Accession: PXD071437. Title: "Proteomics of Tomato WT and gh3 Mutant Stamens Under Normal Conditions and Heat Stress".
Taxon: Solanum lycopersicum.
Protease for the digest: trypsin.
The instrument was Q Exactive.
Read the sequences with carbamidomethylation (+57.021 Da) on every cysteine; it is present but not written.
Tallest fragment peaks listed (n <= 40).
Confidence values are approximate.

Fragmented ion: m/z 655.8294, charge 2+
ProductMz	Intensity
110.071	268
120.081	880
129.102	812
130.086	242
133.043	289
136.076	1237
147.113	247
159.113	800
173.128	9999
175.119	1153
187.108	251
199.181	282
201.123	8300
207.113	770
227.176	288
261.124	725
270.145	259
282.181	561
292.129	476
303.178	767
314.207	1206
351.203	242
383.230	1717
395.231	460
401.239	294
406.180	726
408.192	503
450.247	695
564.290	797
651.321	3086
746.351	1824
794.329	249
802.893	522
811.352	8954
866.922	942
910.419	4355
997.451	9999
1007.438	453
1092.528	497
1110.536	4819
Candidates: {"SILSVCSNFGAR": 0.99}
PTMs: only the fixed ones; Calculated mass: 1309.6449 Da; Precursor mass error: -0.5 ppm; Intensity explained: 85%; Backbone bonds with an ion: 9 of 11; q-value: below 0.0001; Organism: Solanum lycopersicum; Neutral mass: 1309.644 Da
Fragment matches: a2 (173.128); y9 (997.451); y7 (811.352); b2 (201.123); y10 (1110.536); y8 (910.419); y6 (651.321); b4-H2O (383.230); b3 (314.207); y1 (175.119); immonium F (120.081); int(SV-CO) (159.113); y5 (564.290); y3 (303.178); y7^2 (406.180); y4 (450.247); y10-H2O (1092.528); b4 (401.239); immonium C(cam) (133.043); int(IL) (227.176); int(IL-CO) (199.181); int(SV) (187.108); y7-NH3 (794.329)